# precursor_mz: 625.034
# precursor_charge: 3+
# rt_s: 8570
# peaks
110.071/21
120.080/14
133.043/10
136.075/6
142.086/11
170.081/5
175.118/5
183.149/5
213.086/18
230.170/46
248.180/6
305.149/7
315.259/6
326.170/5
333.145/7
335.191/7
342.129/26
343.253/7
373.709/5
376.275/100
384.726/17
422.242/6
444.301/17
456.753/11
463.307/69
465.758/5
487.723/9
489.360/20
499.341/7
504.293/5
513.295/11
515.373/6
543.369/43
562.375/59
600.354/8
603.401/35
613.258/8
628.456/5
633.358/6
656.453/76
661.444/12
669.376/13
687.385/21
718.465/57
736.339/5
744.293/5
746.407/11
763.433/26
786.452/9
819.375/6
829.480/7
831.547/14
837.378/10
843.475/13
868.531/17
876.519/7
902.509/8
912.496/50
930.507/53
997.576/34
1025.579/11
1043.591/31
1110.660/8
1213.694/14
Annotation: {"376.275": "y1 +K[TMT6plex]", "489.360": "y2 +L", "603.401": "y3 +N", "763.433": "y4 +C[Carbamidomethyl]", "876.519": "y5 +L", "343.253": "b1 +[TMT6plex]-L", "444.301": "b2 +T", "543.369": "b3 +V", "656.453": "b4 +L", "868.531": "b6 +PD", "997.576": "b7 +E", "1110.660": "b8 +L", "746.407": "y4-NH3", "373.709": "y4-NH3 2+", "315.259": "a1", "515.373": "a3", "628.456": "a4", "326.170": "LPD internal", "342.129": "PDE internal", "133.043": "imm(C(cam))", "230.170": "whole tag"}
Best candidate: [TMT6plex]-LTVLPDELC[Carbamidomethyl]NLK[TMT6plex] [secure, 99%]
PTMs: a TMT 6/10/11-plex tag on the N-terminus, carbamidomethylation on C9 and a TMT 6/10/11-plex tag on K12; Monoisotopic mass: 1872.0796 Da; Share of listed intensity explained: 43%; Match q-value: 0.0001; Species: Felis catus; Observed mass: 1872.080 Da
Likely co-fragmented peptide: [TMT6plex]-IQESVGSIIGVVSK[TMT6plex] (3+, m/z 625.38): y2 463.307, y3 562.375, b3 600.354, y4 661.444, b4 687.385, y5 718.465, b5 786.452, y6 831.547, b6 843.475, b7 930.507, b8 1043.591, b10 1213.694

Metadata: organism=Felis catus. Conditions of this sample: material: kidney cortex. The digesting enzyme was trypsin. Acquired on Orbitrap Fusion Lumos.